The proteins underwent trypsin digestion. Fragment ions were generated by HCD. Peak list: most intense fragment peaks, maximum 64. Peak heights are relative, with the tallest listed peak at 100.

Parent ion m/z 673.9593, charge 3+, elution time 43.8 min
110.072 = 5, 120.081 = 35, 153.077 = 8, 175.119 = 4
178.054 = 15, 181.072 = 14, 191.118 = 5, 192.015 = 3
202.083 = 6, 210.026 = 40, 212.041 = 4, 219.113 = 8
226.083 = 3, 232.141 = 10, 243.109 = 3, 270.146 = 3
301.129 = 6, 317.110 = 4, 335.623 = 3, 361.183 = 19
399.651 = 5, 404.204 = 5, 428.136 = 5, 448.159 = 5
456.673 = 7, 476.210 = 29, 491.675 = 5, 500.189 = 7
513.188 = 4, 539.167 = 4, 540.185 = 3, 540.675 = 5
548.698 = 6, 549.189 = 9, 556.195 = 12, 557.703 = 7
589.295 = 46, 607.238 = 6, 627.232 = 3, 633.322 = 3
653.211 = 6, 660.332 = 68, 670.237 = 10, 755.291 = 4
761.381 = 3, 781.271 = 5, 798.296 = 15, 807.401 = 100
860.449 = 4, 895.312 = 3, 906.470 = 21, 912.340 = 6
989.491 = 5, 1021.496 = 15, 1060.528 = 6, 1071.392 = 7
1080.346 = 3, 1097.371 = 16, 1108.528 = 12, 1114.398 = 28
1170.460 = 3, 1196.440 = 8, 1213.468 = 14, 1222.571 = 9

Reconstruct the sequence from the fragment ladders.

The precursor appears at m/z 673.9593 with charge 3+; its neutral mass is 2018.856 Da.

y ions read from the C-terminal end; the starting point is water plus a proton (19.018):
y1 175.119: +156.101 = R
y2 232.141: +57.022 = G
y3 361.183: +129.042 = E
y4 476.210: +115.027 = D
y5 589.295: +113.085 = L/I
y6 660.332: +71.037 = A
y7 807.401: +147.069 = F
y8 906.470: +99.069 = V
y9 1021.496: +115.026 = D
y10 1108.528: +87.032 = S
y11 1222.571: +114.043 = N
Going from the last y ion to the whole peptide (MH+): 797.29 = a stretch that the mass alone does not identify

Reading from the N-terminal end, the b series starts at a proton (1.007):
b1 181.072: +180.065 = H with the terminal +43.01
b3 428.136: +247.064 = a mass that would fit C(+57.02) + S
b4 556.195: +128.059 = Q
b5 670.237: +114.042 = N
b6 798.296: +128.059 = Q
b7 912.340: +114.044 = N
b9 1114.398: +202.058 = a mass that would fit A + M, or D + S
b10 1213.468: +99.070 = V

From these steps alone: (carb)-H<gap 247.064>QNQNSDVFALDEGR. Mass does not tell L from I, so L stands for either.

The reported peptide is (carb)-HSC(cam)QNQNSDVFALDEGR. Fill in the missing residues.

The gap of 247.064 is SC(cam), calculated 247.063.
The peptide's calculated mass is 2018.850 Da.

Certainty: 99%
Ions assigned: 110.072 Imm-H | 120.081 Imm-F | 153.077 a1 | 175.119 y1 | 181.072 b1 | 191.118 int FA-CO | 202.083 int NS | 219.113 int FA | 232.141 y2 | 243.109 int QN | 317.110 int NSD | 335.623 b5 2+ | 361.183 y3 | 399.651 b6 2+ | 404.204 y7 2+ | 428.136 b3 | 448.159 b7-NH3 2+ | 456.673 b7 2+ | 476.210 y4 | 491.675 b8-NH3 2+ | 500.189 b8 2+ | 539.167 b4-NH3 | 548.698 b9-H2O 2+ | 549.189 b9-NH3 2+ | 556.195 b4 | 557.703 b9 2+ | 589.295 y5 | 607.238 b10 2+ | 653.211 b5-NH3 | 660.332 y6 | 670.237 b5 | 781.271 b6-NH3 | 798.296 b6 | 807.401 y7 | 895.312 b7-NH3 | 906.470 y8 | 912.340 b7 | 1021.496 y9 | 1097.371 b9-NH3 | 1108.528 y10 | 1114.398 b9 | 1196.440 b10-NH3 | 1213.468 b10 | 1222.571 y11